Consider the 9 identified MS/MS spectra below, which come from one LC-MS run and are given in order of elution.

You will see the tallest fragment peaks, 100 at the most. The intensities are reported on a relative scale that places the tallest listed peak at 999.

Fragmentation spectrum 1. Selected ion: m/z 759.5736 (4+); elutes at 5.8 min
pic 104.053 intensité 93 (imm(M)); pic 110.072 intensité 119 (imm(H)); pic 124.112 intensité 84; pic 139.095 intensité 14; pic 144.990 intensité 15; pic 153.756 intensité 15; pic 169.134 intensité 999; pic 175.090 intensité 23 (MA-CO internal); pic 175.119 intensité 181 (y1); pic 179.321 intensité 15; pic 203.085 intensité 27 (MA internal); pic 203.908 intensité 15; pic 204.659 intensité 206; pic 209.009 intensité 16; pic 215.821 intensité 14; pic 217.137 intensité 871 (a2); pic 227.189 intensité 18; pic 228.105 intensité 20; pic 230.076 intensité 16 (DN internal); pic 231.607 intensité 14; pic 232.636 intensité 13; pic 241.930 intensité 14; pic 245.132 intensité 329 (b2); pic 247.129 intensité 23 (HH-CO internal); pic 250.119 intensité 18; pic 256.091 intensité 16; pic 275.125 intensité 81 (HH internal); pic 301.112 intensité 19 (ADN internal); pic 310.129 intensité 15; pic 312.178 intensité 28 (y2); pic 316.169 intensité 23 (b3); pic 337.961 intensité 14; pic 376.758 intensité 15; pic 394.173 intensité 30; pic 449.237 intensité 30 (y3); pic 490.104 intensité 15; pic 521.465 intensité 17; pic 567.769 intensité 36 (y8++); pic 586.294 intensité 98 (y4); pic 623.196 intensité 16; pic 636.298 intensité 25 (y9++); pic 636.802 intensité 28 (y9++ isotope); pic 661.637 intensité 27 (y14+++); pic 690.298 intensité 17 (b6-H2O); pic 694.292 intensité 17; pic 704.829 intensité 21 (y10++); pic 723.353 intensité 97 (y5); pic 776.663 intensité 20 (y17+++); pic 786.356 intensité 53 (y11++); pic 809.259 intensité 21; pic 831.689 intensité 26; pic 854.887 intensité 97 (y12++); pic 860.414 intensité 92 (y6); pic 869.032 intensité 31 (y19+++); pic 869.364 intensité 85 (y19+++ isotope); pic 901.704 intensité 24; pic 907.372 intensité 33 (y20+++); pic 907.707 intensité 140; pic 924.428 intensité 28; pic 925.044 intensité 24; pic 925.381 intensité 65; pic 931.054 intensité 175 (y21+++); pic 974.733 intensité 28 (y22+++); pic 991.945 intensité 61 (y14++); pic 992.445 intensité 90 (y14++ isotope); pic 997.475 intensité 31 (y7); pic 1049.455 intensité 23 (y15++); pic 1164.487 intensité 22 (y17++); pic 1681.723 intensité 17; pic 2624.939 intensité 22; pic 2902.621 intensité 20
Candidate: LMADNYDDDHHHYHHHHHHHHHR
Match confidence: 99%
Calculated mass: 3034.2576 Da
Precursor error: +2.5 ppm
Protein's organism: Homo sapiens

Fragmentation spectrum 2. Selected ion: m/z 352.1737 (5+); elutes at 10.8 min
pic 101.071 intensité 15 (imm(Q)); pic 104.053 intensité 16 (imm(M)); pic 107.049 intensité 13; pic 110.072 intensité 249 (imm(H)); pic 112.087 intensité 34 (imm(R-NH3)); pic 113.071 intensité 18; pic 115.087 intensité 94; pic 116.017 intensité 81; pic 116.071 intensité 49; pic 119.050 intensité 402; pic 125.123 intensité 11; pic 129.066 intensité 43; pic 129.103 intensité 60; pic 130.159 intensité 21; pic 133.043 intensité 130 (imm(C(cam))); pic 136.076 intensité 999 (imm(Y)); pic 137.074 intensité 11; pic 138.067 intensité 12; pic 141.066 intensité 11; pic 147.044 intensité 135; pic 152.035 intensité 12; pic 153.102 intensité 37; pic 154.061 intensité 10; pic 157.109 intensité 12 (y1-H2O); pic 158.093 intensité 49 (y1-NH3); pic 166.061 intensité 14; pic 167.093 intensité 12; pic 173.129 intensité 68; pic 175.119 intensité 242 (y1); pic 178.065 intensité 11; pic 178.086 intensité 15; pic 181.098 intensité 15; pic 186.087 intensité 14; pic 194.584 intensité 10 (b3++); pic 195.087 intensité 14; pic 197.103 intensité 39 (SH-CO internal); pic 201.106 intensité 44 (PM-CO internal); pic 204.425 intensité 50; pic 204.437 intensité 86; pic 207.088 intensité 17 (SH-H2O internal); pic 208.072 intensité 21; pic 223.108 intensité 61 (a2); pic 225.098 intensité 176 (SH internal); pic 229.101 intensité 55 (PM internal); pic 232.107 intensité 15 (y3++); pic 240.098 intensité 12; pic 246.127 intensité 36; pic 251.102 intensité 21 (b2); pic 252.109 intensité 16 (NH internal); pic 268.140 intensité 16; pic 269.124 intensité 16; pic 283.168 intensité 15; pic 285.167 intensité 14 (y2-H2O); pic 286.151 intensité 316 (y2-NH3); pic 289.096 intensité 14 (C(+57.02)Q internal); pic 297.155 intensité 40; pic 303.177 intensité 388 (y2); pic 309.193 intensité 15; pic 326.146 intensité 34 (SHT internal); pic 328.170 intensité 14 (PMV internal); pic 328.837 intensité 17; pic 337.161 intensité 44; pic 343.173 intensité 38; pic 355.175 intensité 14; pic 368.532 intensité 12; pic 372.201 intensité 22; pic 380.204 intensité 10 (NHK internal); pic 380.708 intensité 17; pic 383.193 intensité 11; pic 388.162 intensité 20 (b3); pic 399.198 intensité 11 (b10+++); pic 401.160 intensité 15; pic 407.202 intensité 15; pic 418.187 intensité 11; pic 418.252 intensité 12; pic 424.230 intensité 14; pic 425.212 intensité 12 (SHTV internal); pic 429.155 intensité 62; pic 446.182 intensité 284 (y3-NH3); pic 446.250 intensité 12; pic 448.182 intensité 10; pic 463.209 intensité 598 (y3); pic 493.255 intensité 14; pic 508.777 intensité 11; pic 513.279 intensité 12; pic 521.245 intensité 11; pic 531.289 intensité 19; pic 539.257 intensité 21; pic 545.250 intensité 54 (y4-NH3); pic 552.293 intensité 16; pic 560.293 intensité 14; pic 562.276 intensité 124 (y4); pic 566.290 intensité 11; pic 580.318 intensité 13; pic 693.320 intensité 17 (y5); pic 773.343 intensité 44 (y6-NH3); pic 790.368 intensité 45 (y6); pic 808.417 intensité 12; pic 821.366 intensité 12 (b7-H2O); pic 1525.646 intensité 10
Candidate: YSHTVNHKPMVC(+57.02)QR
Match confidence: 99%
Calculated mass: 1755.8297 Da
Precursor error: +1.4 ppm
Protein's organism: Homo sapiens

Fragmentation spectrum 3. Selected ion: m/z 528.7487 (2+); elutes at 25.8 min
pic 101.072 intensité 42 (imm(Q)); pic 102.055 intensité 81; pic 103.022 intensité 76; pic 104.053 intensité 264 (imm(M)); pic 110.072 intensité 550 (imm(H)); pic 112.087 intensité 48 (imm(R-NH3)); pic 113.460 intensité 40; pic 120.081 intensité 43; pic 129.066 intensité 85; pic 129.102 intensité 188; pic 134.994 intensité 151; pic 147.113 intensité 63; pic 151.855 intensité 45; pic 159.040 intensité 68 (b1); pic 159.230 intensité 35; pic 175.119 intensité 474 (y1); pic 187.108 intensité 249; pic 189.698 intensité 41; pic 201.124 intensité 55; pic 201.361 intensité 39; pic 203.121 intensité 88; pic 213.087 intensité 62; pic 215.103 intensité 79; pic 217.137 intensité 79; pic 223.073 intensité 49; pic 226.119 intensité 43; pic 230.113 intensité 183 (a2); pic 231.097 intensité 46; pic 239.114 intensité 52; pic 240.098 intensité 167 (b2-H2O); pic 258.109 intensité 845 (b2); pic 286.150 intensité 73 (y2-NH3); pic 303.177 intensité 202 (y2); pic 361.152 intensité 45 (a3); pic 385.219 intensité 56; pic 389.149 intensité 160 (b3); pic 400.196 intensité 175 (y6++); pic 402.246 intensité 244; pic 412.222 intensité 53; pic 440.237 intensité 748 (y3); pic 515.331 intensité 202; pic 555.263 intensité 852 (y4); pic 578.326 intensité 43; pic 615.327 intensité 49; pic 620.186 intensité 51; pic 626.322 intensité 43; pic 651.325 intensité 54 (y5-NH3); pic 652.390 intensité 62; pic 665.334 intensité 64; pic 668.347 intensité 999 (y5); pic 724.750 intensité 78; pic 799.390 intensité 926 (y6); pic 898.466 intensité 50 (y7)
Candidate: (+43.01)-DVMLDHQR
Match confidence: 99%
Calculated mass: 1055.4818 Da
Precursor error: +1.0 ppm
Protein's organism: Homo sapiens

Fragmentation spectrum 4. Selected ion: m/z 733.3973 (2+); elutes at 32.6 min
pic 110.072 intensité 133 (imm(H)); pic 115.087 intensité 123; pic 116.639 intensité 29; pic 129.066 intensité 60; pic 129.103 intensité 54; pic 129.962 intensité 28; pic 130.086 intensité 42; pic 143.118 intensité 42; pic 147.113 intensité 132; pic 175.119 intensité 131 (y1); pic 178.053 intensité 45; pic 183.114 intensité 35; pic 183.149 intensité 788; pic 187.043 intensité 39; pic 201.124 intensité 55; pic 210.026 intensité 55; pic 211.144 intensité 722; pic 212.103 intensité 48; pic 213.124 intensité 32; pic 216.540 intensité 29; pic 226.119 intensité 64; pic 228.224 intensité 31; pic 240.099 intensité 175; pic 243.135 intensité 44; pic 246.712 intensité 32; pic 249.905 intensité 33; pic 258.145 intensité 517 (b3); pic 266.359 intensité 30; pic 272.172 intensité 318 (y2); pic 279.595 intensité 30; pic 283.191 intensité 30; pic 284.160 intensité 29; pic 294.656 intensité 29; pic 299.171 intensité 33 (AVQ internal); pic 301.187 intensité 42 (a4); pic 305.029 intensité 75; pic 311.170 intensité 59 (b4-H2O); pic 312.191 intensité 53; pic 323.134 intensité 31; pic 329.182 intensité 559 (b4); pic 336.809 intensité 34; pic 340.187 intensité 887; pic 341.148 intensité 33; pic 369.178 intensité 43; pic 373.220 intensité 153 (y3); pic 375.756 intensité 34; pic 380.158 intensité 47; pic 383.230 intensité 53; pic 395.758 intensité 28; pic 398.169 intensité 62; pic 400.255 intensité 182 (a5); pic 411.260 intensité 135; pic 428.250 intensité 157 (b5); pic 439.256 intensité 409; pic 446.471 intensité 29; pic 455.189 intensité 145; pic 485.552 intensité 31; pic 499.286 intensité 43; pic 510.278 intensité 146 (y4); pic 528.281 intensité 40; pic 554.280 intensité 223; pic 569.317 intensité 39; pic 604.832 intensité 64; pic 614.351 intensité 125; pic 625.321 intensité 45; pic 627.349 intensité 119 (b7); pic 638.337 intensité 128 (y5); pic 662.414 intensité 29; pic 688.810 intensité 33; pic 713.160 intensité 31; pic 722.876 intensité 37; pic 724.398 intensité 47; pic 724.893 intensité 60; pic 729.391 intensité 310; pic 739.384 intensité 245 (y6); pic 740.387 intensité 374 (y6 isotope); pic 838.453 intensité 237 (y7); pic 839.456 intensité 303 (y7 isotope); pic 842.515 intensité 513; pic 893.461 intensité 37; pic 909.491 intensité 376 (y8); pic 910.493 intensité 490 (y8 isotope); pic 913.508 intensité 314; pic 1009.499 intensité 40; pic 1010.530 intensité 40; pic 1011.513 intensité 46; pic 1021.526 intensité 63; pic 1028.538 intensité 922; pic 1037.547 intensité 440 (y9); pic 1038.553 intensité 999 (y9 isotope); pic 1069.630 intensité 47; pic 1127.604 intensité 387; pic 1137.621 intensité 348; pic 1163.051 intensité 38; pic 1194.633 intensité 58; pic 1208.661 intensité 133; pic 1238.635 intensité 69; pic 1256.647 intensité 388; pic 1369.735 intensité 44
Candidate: SGLAVQAVTQHTPR selected as M+1
Match confidence: 85%
Also possible: other, 15%
Calculated mass: 1463.7845 Da
Protein's organism: Homo sapiens

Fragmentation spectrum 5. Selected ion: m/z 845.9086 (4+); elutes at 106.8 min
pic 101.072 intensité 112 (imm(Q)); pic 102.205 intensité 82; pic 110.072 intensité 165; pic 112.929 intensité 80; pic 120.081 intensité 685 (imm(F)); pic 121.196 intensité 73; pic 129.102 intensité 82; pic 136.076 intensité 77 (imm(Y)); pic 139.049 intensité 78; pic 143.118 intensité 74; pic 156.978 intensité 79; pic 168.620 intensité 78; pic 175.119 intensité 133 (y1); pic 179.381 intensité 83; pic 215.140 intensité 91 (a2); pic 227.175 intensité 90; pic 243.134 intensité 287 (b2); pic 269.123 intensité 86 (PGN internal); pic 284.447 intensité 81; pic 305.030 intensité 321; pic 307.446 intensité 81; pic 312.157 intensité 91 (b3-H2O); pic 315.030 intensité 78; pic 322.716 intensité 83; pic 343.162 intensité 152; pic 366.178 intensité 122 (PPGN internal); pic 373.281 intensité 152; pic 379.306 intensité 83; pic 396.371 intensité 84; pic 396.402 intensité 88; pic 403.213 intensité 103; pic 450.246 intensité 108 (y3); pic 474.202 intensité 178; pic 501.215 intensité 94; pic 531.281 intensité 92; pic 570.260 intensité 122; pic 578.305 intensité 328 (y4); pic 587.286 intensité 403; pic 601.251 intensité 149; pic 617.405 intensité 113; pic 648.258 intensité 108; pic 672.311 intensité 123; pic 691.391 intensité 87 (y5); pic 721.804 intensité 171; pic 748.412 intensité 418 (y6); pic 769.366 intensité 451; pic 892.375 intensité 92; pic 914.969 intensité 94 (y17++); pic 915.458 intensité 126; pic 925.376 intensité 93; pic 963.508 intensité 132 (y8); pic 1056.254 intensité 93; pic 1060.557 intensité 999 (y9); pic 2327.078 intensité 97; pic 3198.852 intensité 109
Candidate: LESVSFNQTGPYNDPPGNAFNAPSQGLQFQR
Match confidence: 90%
Calculated mass: 3379.5858 Da
Precursor error: +5.8 ppm
Protein's organism: Homo sapiens

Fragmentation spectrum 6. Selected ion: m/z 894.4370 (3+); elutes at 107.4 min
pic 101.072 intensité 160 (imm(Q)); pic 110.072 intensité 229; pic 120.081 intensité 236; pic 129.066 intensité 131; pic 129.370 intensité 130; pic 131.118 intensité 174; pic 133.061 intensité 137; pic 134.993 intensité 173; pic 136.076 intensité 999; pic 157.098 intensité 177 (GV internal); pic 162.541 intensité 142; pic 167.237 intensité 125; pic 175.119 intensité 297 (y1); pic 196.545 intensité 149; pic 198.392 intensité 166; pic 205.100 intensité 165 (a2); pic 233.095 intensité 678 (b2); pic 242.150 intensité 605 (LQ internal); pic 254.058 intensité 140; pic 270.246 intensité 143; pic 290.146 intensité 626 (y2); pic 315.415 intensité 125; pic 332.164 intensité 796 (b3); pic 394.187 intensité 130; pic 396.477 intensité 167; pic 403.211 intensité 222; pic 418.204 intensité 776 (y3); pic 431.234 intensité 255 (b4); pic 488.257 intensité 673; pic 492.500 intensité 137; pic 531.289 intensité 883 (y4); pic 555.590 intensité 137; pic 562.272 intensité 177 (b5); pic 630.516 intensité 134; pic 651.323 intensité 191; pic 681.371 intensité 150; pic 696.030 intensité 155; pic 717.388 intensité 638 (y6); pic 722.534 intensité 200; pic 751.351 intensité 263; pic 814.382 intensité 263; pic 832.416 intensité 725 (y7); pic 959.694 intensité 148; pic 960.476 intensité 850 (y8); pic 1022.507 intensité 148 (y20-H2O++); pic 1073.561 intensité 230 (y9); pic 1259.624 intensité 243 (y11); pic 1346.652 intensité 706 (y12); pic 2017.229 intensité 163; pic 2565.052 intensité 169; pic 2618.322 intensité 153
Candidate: TMVVMGGVSGQSTVSGELQDSVLQDR selected as M+1
Match confidence: 85%
Also possible: other, 15%
Calculated mass: 2679.2844 Da
Protein's organism: Homo sapiens

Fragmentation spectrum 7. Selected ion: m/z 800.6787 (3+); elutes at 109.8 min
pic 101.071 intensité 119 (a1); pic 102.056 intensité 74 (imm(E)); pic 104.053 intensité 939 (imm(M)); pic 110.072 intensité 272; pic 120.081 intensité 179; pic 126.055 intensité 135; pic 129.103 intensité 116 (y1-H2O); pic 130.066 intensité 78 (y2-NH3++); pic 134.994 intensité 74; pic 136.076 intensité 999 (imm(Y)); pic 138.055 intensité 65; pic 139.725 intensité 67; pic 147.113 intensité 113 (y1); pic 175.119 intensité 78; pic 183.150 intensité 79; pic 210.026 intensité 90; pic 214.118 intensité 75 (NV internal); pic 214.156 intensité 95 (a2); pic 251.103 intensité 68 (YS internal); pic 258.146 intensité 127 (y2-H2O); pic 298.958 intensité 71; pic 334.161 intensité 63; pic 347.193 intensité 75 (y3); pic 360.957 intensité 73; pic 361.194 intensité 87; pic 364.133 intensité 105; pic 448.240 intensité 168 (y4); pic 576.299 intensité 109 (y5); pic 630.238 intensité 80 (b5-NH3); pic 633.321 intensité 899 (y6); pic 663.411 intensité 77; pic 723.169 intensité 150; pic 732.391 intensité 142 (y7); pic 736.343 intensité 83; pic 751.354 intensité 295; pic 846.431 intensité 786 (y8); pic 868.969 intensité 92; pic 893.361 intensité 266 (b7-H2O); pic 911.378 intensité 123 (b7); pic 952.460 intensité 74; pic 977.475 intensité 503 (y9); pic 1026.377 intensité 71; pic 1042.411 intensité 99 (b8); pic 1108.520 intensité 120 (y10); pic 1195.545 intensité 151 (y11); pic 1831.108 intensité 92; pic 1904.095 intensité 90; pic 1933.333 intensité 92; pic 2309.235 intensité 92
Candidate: QIC(+57.02)NMYTMYSMMNVGQTAEK
Match confidence: 99%
Calculated mass: 2399.0088 Da
Precursor error: +2.3 ppm
Protein's organism: Homo sapiens

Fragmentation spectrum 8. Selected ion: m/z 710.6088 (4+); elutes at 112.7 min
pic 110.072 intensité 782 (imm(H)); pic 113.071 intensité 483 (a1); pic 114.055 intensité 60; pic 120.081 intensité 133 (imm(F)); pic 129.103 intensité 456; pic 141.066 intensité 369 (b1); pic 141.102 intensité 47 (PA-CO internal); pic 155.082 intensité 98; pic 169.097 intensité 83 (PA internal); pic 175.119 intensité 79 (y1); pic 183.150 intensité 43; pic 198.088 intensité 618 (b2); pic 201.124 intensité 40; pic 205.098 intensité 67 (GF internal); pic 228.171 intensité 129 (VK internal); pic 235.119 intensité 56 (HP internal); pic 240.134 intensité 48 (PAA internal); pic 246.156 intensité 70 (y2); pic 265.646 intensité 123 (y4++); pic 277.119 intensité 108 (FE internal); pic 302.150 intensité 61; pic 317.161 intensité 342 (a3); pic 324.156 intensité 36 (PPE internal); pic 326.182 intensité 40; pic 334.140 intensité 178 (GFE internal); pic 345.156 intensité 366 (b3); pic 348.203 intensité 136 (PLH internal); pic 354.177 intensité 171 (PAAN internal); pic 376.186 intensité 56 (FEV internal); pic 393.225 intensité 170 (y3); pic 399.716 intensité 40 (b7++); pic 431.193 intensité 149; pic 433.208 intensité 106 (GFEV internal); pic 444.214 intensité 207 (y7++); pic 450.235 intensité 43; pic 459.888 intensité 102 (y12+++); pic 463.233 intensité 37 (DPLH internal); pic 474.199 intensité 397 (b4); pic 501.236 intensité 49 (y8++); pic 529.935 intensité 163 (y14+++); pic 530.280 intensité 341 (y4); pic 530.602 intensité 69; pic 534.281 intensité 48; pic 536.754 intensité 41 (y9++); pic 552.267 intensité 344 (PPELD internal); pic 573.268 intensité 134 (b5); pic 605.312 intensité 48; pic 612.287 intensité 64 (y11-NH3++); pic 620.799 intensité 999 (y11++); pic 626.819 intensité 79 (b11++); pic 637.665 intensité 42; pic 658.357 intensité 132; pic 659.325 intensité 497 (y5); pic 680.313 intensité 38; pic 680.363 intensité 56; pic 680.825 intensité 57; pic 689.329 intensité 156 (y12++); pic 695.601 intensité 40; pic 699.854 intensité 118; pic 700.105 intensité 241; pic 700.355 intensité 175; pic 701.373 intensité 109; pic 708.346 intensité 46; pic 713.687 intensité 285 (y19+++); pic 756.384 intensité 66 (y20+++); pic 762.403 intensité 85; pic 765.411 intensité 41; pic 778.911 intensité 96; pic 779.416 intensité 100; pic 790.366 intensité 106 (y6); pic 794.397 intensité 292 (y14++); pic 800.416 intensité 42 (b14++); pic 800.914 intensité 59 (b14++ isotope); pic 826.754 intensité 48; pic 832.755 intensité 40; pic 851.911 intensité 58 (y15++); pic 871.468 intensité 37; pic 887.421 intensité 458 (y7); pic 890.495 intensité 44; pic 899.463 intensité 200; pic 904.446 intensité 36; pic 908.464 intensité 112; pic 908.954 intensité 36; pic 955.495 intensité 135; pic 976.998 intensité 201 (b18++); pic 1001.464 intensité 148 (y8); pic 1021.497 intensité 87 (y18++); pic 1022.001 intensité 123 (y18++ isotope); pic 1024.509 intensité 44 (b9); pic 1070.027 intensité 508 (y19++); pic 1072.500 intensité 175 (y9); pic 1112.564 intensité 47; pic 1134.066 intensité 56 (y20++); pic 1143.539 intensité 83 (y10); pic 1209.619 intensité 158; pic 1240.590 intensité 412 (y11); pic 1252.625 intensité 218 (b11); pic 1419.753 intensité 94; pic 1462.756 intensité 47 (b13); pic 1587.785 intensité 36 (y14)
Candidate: (+43.01)-PGFEVKPPELDPLHPAANPMEHFAR
Match confidence: 99%
Calculated mass: 2838.3912 Da
Precursor error: +5.3 ppm
Protein's organism: Homo sapiens

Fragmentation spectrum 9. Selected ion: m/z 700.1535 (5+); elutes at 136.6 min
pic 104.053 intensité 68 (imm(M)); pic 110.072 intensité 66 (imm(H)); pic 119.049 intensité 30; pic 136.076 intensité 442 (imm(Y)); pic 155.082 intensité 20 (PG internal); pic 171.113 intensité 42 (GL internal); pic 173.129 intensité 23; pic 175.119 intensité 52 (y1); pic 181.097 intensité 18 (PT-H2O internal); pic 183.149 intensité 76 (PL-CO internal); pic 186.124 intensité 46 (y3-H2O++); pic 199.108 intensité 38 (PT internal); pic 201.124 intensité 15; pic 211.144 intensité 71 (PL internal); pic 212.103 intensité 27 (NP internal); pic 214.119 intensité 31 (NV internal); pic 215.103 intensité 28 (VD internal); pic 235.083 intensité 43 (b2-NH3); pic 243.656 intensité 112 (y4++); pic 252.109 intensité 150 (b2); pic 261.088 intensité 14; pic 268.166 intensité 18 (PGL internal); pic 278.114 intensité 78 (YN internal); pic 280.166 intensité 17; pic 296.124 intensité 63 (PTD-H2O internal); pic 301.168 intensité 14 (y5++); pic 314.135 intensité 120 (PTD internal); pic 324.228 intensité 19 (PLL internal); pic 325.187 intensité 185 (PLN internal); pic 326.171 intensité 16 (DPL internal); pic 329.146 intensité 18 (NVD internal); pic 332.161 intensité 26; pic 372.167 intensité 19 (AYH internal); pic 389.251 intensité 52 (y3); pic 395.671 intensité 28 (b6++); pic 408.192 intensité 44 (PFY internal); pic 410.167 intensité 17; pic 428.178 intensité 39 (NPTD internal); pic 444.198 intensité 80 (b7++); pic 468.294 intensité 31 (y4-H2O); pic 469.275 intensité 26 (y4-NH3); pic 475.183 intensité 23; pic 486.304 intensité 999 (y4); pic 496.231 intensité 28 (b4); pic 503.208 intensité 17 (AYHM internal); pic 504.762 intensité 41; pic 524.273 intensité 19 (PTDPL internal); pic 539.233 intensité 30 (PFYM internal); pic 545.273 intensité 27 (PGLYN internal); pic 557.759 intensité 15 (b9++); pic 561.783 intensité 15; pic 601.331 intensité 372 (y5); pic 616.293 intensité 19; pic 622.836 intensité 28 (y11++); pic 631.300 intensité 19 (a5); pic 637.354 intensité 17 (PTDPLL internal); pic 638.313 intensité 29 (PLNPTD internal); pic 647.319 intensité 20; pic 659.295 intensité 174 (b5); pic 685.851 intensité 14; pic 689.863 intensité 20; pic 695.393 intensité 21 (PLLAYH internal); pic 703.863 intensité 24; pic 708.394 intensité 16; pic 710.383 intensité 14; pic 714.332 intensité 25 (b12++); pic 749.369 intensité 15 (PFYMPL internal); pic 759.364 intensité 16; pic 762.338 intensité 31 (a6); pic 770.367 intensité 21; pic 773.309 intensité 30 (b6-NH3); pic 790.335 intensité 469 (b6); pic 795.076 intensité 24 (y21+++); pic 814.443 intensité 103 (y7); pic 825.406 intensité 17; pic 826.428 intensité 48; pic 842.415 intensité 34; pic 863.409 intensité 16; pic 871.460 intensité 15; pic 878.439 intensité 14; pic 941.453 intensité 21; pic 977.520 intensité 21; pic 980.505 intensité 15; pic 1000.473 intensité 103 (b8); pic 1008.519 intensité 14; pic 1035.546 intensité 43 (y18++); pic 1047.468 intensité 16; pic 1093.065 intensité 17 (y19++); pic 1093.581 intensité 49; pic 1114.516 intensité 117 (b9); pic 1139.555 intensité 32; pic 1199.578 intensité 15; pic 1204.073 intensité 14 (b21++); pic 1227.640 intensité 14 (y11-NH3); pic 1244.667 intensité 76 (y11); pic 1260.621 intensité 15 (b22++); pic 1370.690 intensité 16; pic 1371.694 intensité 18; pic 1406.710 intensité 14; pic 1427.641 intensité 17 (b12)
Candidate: NHPFYMPLNPTDPLLAYHMPGLYNVDPTIR
Match confidence: 99%
Calculated mass: 3495.7108 Da
Precursor error: +5.8 ppm
Protein's organism: Homo sapiens

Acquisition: The sample was obtained from Homo sapiens. Experimental condition: strain: U2OS; material: cells; method: Q Exactive HF. The digesting enzyme was trypsin. How were the ions fragmented? By HCD.